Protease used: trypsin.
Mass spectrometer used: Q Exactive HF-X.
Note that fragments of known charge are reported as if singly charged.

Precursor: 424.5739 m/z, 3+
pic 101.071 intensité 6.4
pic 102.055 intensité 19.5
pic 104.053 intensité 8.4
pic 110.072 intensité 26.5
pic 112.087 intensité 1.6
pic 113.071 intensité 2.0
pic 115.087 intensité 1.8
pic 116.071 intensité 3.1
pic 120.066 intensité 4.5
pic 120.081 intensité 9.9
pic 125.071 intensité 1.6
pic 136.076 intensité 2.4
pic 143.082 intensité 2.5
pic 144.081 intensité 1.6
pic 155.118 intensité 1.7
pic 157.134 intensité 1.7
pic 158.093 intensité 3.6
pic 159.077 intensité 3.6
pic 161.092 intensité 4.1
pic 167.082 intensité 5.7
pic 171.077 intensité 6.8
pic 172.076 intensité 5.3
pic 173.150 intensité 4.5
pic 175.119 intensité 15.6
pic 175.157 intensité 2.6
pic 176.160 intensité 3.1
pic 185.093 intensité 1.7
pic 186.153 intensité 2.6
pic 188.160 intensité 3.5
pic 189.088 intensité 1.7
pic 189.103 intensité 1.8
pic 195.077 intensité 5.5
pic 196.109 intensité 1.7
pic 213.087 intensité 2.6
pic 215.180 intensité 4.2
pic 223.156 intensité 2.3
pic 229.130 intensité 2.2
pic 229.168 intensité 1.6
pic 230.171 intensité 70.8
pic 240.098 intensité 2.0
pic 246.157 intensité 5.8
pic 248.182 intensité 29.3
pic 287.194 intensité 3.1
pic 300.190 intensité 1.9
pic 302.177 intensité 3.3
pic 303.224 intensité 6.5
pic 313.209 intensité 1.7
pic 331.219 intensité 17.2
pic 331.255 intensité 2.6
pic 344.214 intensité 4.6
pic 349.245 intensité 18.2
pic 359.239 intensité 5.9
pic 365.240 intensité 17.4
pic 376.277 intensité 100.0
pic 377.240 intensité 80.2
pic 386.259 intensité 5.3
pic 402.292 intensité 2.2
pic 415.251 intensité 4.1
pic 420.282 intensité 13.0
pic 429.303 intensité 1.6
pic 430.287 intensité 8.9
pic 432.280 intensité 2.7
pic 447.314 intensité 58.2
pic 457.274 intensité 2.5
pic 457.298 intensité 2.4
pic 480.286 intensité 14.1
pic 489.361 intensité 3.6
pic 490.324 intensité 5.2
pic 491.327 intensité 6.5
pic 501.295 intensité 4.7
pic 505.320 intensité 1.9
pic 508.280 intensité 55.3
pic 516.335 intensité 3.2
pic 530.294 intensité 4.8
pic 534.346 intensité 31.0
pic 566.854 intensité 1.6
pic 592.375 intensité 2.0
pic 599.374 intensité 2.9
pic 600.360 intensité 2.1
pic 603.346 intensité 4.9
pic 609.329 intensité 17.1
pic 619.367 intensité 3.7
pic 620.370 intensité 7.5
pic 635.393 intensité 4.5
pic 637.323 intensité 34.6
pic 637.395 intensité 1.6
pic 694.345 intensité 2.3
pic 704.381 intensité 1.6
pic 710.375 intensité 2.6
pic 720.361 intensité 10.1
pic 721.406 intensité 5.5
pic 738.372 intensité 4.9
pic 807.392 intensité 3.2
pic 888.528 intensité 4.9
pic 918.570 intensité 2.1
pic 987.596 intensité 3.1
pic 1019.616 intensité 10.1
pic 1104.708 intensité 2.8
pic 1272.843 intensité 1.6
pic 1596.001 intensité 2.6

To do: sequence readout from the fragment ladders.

Precursor record: m/z 424.5739 | charge 3+ | neutral mass 1270.700 Da.

Series: y; read from: C-terminus; start: water plus a proton (19.018):
y1 376.277: +357.259 = K(+229.16)
y2 447.314: +71.037 = A
y3 534.346: +87.032 = S
y4 635.393: +101.047 = T
From the last y ion to the intact peptide (MH+): 636.31 = an unresolved gap

b ions in order from the N-terminus, measured from a proton (1.007):
b1 377.240: +376.233 = F with the terminal +229.16
b2 508.280: +131.040 = M
b3 637.323: +129.043 = E
b4 738.372: +101.049 = T
Step from the last b ion to MH+ less water: 515.32 = an unresolved gap

matched_peptide = [TMT6plex]-FMETSAK[TMT6plex]; calculated_mass = 1270.700 Da.

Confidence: 0.99
Labelled peaks:
- 376.277: y1
- 377.240: b1
- 230.171: whole tag
- 447.314: y2
- 508.280: b2
- 637.323: b3
- 534.346: y3
- 102.055: immonium E
- 349.245: a1
- 609.329: a3
- 480.286: a2
- 720.361: b4-H2O
- 120.081: immonium F
- 430.287: y2-NH3
- 104.053: immonium M
- 171.077: int. TS-H2O
- 738.372: b4
- 635.393: y4
- 161.092: int. TS-CO
- 159.077: int. SA
- 516.335: y3-H2O
- 807.392: b5-H2O
- 710.375: a4
- 189.088: int. TS
- 429.303: y2-H2O